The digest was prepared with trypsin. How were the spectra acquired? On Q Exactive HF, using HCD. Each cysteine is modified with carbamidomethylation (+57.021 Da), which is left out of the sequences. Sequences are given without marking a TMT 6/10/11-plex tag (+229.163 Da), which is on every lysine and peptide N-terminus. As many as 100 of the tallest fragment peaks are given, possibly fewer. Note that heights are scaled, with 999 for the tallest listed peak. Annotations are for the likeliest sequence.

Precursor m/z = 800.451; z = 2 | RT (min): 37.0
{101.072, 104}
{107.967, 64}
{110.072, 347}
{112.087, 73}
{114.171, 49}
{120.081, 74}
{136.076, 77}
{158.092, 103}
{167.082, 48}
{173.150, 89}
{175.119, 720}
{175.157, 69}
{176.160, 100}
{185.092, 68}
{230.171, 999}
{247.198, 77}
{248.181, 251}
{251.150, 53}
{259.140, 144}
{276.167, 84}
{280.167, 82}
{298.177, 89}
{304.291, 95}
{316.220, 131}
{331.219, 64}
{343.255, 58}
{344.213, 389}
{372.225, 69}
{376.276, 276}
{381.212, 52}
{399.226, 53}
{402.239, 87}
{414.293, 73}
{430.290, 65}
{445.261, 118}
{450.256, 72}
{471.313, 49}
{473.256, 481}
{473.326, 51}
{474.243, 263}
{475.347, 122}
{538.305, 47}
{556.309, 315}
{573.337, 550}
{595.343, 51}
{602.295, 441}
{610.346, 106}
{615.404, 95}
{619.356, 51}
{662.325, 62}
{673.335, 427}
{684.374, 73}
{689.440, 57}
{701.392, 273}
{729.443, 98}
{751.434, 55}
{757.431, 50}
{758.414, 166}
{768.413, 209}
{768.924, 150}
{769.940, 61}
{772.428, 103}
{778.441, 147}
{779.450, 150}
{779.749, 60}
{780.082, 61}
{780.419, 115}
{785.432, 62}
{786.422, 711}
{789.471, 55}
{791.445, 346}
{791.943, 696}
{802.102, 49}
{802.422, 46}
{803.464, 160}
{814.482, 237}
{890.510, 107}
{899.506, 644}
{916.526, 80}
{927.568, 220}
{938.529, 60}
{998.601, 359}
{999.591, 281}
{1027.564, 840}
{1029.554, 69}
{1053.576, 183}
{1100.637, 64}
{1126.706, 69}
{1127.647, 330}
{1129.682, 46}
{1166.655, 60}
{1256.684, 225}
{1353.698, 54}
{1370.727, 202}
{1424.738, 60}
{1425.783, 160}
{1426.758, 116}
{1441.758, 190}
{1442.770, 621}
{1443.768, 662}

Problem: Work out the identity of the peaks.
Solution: 175.119 y1 +R; 276.167 y2 +T; 573.337 y5 +PSL; 701.392 y6 +Q; 814.482 y7 +L; 927.568 y8 +L; 998.601 y9 +A; 1127.647 y10 +E; 1256.684 y11 +E; 344.213 b1 +N; 473.256 b2 +E; 602.295 b3 +E; 673.335 b4 +A; 786.422 b5 +L; 899.506 b6 +L; 1027.564 b7 +Q; 1425.783 b11; 158.092 y1-NH3; 259.140 y2-NH3; 372.225 y3-NH3; 556.309 y5-NH3; 684.374 y6-NH3; 399.226 y7-NH3 2+; 768.413 b5-H2O; 316.220 a1; 445.261 a2; 791.445 precursor-H2O 2+; 791.943 precursor-NH3 2+; 167.082 internal PS-H2O; 185.092 internal PS; 280.167 internal PSL-H2O; 298.177 internal PSL; 101.072 immonium Q; 112.087 immonium R-NH3; 230.171 tag ion

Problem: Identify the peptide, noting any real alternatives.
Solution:
1) NEEALLQPSLTR, firm, 99%

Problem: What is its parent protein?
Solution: Syntaxin-17 (Stx17, Q9Z158), residues 122 to 133.

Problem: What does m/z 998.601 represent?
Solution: The m/z 998.601 peak is y9, meaning the last 9 residues (ALLQPSLTR), charge 1+.